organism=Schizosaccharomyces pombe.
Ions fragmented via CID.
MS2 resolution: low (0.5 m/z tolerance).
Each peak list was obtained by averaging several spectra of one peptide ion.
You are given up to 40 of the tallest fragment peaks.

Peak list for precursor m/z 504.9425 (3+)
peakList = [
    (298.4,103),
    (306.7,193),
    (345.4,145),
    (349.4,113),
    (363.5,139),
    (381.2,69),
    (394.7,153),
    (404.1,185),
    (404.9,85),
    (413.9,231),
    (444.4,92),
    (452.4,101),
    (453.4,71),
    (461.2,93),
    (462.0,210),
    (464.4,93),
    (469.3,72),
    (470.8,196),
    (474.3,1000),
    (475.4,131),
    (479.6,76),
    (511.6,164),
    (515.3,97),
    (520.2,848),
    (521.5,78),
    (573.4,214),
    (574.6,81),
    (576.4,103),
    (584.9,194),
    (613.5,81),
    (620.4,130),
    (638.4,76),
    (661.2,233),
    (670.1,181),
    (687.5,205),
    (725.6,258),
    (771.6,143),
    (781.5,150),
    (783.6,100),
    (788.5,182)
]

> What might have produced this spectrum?
* ARAESPITNVEAVR (confidence 99%)

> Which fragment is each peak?
b6^2	306.7
y3	345.4
b7^2	363.5
b8^2	413.9
b9-H2O^2	462.0
b9^2	470.8
y4	474.3
y4 iso1	475.4
b5	515.3
b10^2	520.2
y5	573.4
y5 iso1	574.6
b11^2	584.9
b12^2	620.4
b13^2	670.1
y6	687.5
y7	788.5

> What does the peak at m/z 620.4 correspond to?
The signal at m/z 620.4 is annotated b12^2: the first 12 residues (ARAESPITNVEA), charge 2+.